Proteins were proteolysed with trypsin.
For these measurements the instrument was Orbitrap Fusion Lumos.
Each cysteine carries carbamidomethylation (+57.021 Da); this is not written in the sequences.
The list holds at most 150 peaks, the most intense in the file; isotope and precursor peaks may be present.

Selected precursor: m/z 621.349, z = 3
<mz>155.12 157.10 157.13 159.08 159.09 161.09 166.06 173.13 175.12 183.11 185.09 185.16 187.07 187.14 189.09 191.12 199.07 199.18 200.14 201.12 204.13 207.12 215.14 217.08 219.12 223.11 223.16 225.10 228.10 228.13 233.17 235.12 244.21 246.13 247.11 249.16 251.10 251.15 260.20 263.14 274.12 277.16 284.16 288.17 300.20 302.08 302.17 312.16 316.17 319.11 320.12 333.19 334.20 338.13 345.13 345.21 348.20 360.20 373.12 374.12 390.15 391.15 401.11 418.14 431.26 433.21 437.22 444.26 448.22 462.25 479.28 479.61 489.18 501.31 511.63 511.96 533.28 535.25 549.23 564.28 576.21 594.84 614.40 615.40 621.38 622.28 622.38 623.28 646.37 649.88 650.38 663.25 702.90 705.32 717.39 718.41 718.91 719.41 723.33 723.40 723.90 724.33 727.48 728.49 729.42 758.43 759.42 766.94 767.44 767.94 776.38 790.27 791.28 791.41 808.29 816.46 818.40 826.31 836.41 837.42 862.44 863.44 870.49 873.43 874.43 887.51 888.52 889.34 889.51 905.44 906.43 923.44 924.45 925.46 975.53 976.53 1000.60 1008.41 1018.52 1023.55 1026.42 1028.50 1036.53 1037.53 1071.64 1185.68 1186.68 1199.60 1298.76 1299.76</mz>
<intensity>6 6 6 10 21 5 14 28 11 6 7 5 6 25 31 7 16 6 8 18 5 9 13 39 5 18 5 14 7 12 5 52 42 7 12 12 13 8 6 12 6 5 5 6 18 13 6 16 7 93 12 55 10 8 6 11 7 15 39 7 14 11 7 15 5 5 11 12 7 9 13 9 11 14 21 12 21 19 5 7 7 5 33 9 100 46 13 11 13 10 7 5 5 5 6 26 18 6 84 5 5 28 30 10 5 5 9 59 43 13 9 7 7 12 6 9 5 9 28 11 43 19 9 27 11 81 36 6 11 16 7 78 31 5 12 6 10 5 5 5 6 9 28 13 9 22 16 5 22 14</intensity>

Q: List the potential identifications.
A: DTLPHLNAICLLRPTK (prob. 0.99)

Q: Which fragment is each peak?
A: 189.09: a2, 199.07: b2-H2O, 217.08: b2, 302.17: a3, 312.16: b3-H2O, 345.21: y3, 348.20: int. LPH, 444.26: y7²⁺, 462.25: int. PHLN, 501.31: y4, 511.63: y13³⁺, 511.96: y13³⁺ isotope, 533.28: int. PHLNA, 564.28: b5, 614.40: y5, 615.40: y5 isotope, 646.37: int. PHLNAI, 649.88: y11²⁺, 650.38: y11²⁺ isotope, 718.41: y12²⁺, 718.91: y12²⁺ isotope, 719.41: y12²⁺ 2nd isotope, 727.48: y6, 728.49: y6 isotope, 758.43: y13-NH3²⁺, 759.42: b13²⁺, 766.94: y13²⁺, 767.44: y13²⁺ isotope, 767.94: y13²⁺ 2nd isotope, 791.41: b7, 862.44: b8, 863.44: b8 isotope, 870.49: y7-NH3, 887.51: y7, 888.52: y7 isotope, 889.51: y7 2nd isotope, 975.53: b9, 976.53: b9 isotope, 1000.60: y8, 1071.64: y9, 1185.68: y10, 1186.68: y10 isotope, 1298.76: y11, 1299.76: y11 isotope